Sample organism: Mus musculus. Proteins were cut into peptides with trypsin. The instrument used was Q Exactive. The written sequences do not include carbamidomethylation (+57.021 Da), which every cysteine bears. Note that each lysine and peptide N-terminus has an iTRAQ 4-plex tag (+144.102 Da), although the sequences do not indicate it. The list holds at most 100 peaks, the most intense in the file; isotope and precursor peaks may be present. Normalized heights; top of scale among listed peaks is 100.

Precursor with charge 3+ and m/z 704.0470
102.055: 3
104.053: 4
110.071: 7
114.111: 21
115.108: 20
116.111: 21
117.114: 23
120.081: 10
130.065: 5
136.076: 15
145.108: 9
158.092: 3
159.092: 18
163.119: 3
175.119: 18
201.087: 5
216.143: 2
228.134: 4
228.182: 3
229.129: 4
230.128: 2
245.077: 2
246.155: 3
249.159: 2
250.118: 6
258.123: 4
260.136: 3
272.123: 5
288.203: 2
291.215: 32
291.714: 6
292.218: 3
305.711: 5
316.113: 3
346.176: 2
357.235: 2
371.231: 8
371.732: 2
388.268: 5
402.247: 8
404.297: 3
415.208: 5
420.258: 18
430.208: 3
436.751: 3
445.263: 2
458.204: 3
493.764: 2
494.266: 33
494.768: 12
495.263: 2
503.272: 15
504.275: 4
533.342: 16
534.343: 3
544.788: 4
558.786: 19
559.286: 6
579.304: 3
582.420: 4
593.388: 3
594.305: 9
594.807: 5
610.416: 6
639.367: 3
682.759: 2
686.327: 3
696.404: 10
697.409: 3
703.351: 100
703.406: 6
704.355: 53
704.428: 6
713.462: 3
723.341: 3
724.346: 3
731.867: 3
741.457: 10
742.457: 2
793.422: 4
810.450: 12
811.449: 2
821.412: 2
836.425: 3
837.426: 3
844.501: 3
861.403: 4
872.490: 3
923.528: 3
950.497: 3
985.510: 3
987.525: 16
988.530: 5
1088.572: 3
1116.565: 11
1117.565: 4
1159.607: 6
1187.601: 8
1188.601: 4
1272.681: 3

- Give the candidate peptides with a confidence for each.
  RLPVMMDEALNYLEK
Match confidence: high
Alternatives: n/a

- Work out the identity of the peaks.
  m/z 102.055: Imm-E
m/z 104.053: Imm-M
m/z 114.111: tag reporter
m/z 115.108: tag reporter
m/z 116.111: tag reporter
m/z 117.114: tag reporter
m/z 136.076: Imm-Y
m/z 145.108: intact tag
m/z 201.087: int EA
m/z 228.134: int LN
m/z 245.077: int DE
m/z 291.215: y1
m/z 292.218: y1 M+1
m/z 305.711: b4^2+
m/z 316.113: int DEA
m/z 371.231: b5^2+
m/z 371.732: b5^2+ M+1
m/z 402.247: y2-H2O
m/z 420.258: y2
m/z 436.751: b6^2+
m/z 494.266: b7^2+
m/z 494.768: b7^2+ M+1
m/z 533.342: y3
m/z 534.343: y3 M+1
m/z 558.786: b8^2+
m/z 559.286: b8^2+ M+1
m/z 582.420: a4
m/z 593.388: b4-NH3
m/z 594.305: b9^2+
m/z 594.807: b9^2+ M+1
m/z 610.416: b4
m/z 696.404: y4
m/z 697.409: y4 M+1
m/z 713.462: a5
m/z 741.457: b5
m/z 742.457: b5 M+1
m/z 793.422: y5-NH3
m/z 810.450: y5
m/z 811.449: y5 M+1
m/z 844.501: a6
m/z 872.490: b6
m/z 923.528: y6
m/z 987.525: b7
m/z 988.530: b7 M+1
m/z 1088.572: a8
m/z 1116.565: b8
m/z 1117.565: b8 M+1
m/z 1159.607: a9
m/z 1187.601: b9
m/z 1188.601: b9 M+1

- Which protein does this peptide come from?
  Dolichyl-phosphate beta-glucosyltransferase (Alg5, Q9DB25), residues 79 to 93.

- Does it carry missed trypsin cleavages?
  The chain stayed uncut after R1, which makes 1.

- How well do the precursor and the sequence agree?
  -0.7 ppm, based on a calculated m/z of 704.0475.

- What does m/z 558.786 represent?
  For m/z 558.786, the assignment is b8^2+: the first 8 residues (RLPVMMDE), charge 2+.